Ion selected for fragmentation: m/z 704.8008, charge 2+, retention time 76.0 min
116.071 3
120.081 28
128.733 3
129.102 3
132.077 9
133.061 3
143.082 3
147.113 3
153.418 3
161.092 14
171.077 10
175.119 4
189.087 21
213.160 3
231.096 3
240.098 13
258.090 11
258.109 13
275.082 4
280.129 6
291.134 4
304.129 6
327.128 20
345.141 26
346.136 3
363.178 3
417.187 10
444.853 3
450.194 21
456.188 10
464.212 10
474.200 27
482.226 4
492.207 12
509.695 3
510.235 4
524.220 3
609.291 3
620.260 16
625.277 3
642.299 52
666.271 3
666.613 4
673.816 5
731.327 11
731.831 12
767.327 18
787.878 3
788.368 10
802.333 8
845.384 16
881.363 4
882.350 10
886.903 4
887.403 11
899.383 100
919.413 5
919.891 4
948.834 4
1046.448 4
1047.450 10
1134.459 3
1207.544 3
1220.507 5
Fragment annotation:
m/z 899.38: y8
m/z 642.30: y6
m/z 120.08: imm(F)
m/z 345.14: b4-H2O
m/z 189.09: b2
m/z 450.19: y8(2+)
m/z 620.26: internal PC[+57.0215]PAGH
m/z 161.09: a2
m/z 258.11: b3-H2O
m/z 492.21: b5-H2O
m/z 258.09: internal PC[+57.0215]
m/z 171.08: b2-H2O
m/z 417.19: y3
m/z 882.35: y8-NH3
m/z 802.33: y7
m/z 280.13: y2
m/z 1220.51: y11
m/z 1046.45: y9
m/z 625.28: y6-NH3
m/z 363.18: internal PAGH
m/z 133.06: y1
What it could be:
- STSSFPC[+57.0215]PAGHFN	0.99
Formula: C61H85N17O20S
Stretches of unproven order: S1-T2, P8-G10

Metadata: Organism of origin: Homo sapiens. Sample conditions: strain: OVCAR3; material: exosomes from cell culture; health: epithelial ovarian cancer; method: Q Exactive LC-MS/MS. MS2 fragmentation method: HCD.